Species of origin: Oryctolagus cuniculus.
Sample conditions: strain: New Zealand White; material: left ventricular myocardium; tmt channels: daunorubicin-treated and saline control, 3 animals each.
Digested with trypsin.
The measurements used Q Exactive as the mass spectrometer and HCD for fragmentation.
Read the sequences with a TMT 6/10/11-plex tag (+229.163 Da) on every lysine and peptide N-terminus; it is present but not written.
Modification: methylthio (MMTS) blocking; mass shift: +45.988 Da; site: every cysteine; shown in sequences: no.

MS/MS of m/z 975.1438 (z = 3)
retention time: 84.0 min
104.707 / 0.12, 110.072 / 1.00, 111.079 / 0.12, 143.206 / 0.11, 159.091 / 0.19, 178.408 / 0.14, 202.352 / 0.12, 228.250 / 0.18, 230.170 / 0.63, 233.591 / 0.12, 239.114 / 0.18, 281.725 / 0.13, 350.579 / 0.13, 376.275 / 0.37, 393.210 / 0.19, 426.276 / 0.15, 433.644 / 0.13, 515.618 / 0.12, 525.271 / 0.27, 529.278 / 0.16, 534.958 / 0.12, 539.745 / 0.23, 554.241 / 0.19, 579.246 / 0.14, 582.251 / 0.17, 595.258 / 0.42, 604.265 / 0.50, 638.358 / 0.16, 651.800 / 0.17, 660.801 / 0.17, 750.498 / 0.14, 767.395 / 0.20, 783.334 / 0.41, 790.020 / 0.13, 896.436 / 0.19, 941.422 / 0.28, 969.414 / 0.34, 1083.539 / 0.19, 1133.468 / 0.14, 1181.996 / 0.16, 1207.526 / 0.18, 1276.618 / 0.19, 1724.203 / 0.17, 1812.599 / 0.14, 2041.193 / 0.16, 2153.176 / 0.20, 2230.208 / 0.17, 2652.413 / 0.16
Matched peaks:
- y1, 376.275
- y2, 525.271
- y3, 638.358
- y4, 767.395
- y5, 896.436
- y9, 1276.618
- b3, 579.246
- b5, 783.334
- b6, 969.414
- b8, 1207.526
- b8(2+), 604.265
- b9(2+), 660.801
- b8-18(2+), 595.258
- b9-18(2+), 651.800
- a6, 941.422
- internal HT, 239.114
- immonium H, 110.072
- immonium W, 159.091
- tag ion, 230.170
Proposed sequence: CEAFGWHTIIVDGHSVEELCK, probability 99%
Elemental formula: C123[13C]8H201N29[15N]2O36S4 | Calculated monoisotopic mass: 2922.3942 Da | Precursor mass error: +5.2 ppm | Share of listed intensity explained: 58% | Bond coverage: 11 of 20 | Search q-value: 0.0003